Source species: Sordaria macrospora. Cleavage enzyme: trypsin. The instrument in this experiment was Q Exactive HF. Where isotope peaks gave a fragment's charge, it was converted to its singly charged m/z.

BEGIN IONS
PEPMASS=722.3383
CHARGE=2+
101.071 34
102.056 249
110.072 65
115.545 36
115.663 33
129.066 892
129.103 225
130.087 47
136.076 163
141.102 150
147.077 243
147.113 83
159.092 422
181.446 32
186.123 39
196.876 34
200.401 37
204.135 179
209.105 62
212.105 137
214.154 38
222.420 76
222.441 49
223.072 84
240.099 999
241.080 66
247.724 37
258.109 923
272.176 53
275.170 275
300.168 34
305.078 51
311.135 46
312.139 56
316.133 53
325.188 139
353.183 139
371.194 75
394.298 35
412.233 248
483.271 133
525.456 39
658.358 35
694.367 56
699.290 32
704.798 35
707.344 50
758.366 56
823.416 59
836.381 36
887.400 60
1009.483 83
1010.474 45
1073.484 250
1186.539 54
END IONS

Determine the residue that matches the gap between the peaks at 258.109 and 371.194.
The two peaks differ by 113.085; this matches leucine or isoleucine (L/I), residue mass 113.084.

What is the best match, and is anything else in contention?
EQIWEM(ox)QAHAGK, very high

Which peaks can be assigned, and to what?
101.071 is imm Q; 102.056 is a_1; 110.072 is imm H; 129.066 is internal-AG; 129.103 is y_1-H2O; 130.087 is y_1-NH3; 147.113 is y_1; 159.092 is imm W; 186.123 is y_2-H2O; 204.135 is y_2; 209.105 is internal-AH; 240.099 is b_2-H2O; 241.080 is b_2-NH3; 258.109 is b_2; 275.170 is y_3; 353.183 is b_3-H2O; 371.194 is b_3; 412.233 is y_4; 483.271 is y_5; 694.367 is y_7-CH4SO; 758.366 is y_7; 887.400 is y_8; 1009.483 is y_9-CH4SO; 1073.484 is y_9